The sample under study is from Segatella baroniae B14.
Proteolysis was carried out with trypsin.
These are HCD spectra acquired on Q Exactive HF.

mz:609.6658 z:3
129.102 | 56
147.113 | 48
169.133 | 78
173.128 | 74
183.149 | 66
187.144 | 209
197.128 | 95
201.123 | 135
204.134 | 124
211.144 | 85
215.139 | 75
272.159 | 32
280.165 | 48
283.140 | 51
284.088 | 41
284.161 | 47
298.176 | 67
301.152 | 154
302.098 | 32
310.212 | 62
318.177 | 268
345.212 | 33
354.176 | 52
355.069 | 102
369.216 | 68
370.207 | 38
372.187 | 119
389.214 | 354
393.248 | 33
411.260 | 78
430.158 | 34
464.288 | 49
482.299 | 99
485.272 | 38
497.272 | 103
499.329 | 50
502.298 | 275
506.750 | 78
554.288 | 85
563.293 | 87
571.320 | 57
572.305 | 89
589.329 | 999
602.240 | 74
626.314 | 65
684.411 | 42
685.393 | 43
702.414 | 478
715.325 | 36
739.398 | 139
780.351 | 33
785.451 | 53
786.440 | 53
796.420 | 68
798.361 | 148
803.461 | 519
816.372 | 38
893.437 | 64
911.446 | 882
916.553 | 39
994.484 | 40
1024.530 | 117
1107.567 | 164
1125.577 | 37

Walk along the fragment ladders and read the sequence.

For precursor m/z 609.6658 and charge 3+: neutral mass 1825.976 Da.

y series read C-terminus first; origin at water plus a proton (19.018):
y1 147.113: +128.095 = K
y2 204.134: +57.021 = G
y3 318.177: +114.043 = N
y4 389.214: +71.037 = A
y5 502.298: +113.084 = L/I
y6 589.329: +87.031 = S
y7 702.414: +113.085 = L/I
y8 803.461: +101.047 = T
y9 916.553: +113.092 = L/I
Delta (MH+ - last y): 910.43 = a gap, left open

The b ions, taken from the N-terminus, build up from a proton (1.007):
b2 211.144: +210.137 = a mass that would fit L/I + P
b3 310.212: +99.068 = V
b4 411.260: +101.048 = T
b5 482.299: +71.039 = A
b7 739.398: +257.099 = a mass that would fit A + W, or C(+57.02) + P, or E + Q
b8 796.420: +57.022 = G
b9 911.446: +115.026 = D
b10 1024.530: +113.084 = L/I
b11 1125.577: +101.047 = T

These steps get as far as (210.137 Da)VTA(257.099 Da)GDLTLSLANGK, leaving the gaps open. L stands for leucine or isoleucine, which have the same mass.

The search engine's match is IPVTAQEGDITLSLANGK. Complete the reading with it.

210.137: IP, 210.137 by calculation
257.099: QE, 257.101 by calculation
Its calculated mass is 1825.979 Da, and the precursor gives 1825.976.

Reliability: 99%
Explained peaks: 129.10 is y1-H2O; 147.11 is y1; 169.13 is int(PV-CO); 173.13 is int(VT-CO); 183.15 is a2; 187.14 is int(IT-CO); 197.13 is int(PV); 201.12 is int(VT); 204.13 is y2; 211.14 is b2; 215.14 is int(IT); 272.16 is int(VTA); 280.17 is int(PVT-H2O); 284.09 is int(EGD-H2O); 298.18 is int(PVT); 301.15 is y3-NH3; 302.10 is int(EGD); 310.21 is b3; 318.18 is y3; 372.19 is y4-NH3; 389.21 is y4; 393.25 is b4-H2O; 411.26 is b4; 430.16 is int(QEGD); 464.29 is b5-H2O; 482.30 is b5; 485.27 is y5-NH3; 497.27 is int(PVTAQ); 502.30 is y5; 571.32 is y6-H2O; 572.31 is y6-NH3; 589.33 is y6; 626.31 is int(PVTAQE); 685.39 is y7-NH3; 702.41 is y7; 739.40 is b7; 785.45 is y8-H2O; 786.44 is y8-NH3; 796.42 is b8; 803.46 is y8; 893.44 is b9-H2O; 911.45 is b9; 916.55 is y9; 1024.53 is b10; 1107.57 is b11-H2O; 1125.58 is b11